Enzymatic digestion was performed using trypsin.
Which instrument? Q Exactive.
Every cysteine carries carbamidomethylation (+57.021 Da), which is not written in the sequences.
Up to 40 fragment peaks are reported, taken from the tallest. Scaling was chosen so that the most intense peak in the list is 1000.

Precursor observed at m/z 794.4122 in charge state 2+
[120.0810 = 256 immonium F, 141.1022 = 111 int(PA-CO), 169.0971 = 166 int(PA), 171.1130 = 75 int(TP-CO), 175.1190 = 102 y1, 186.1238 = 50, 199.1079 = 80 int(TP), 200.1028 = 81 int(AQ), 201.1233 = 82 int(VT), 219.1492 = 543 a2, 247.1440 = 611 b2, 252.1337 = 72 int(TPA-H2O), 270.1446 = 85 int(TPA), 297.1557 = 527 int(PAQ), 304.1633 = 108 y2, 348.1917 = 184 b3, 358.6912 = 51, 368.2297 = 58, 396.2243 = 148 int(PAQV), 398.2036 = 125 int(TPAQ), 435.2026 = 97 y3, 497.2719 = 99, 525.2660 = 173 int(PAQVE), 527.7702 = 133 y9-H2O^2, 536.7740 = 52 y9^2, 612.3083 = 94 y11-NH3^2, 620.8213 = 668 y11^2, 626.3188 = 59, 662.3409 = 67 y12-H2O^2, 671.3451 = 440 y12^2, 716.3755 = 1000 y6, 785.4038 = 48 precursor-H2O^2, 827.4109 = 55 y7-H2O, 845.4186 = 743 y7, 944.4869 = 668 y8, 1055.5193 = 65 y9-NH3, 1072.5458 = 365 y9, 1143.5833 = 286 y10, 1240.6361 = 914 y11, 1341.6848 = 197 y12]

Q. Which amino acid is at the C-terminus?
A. Arginine (R).

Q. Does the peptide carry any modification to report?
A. Nope.

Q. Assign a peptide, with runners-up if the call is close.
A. FVTPAQVEPALMER, secure

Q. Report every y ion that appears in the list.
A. y1, y2, y3, y6, y7, y8, y9, y10, y11 and y12.

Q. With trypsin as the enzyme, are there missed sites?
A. Zero missed sites.

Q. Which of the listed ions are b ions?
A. b2 and b3.